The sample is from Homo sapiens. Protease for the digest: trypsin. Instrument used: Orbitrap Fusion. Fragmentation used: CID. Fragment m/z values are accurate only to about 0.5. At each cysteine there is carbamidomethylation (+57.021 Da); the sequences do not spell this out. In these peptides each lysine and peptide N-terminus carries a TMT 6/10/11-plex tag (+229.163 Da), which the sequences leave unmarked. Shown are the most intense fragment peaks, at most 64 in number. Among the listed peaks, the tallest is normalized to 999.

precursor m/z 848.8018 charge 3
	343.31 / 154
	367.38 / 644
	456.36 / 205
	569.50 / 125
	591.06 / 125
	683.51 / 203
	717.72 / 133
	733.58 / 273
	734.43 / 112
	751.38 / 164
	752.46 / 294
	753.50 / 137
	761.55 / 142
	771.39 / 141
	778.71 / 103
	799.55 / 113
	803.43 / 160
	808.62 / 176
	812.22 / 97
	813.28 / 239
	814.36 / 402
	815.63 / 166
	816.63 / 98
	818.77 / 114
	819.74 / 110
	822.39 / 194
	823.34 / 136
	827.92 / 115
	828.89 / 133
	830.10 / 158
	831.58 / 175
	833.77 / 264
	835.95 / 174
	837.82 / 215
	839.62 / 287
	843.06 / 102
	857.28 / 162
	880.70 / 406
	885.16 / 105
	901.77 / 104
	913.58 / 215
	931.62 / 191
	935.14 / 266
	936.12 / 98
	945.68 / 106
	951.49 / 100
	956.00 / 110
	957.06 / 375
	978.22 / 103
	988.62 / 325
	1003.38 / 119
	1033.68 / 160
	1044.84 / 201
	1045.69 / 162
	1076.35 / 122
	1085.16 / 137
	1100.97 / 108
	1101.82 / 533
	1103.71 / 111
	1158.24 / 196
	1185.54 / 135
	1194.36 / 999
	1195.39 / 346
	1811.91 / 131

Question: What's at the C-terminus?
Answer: K (lysine).

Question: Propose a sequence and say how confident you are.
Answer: ILLNCPYCTFNADKK (99%)

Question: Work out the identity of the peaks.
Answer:
733.58 y2 +KK
367.38 y2^2
1033.68 y5 +NAD
591.06 y6^2 +F
803.43 y9^2 +YCT
931.62 y11^2 +CP
988.62 y12^2 +N
1101.82 y14^2 +LL
343.31 b1 +I
456.36 b2 +L
569.50 b3 +L
683.51 b4 +N
1103.71 b7 +CPY
1811.91 b13
1085.16 b14^2 +K
831.58 y3-NH3
734.43 y2 13C

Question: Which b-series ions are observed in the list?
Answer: b1, b2, b3, b4, b7, b13 and b14.

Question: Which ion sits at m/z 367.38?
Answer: m/z 367.38 = y2^2; the last 2 residues (KK), charge 2+.

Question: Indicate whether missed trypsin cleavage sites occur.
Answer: Missed sites: 1, after K14.

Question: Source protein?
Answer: Activity-dependent neuroprotector homeobox protein (ADNP, Q9H2P0), residues 105 to 119.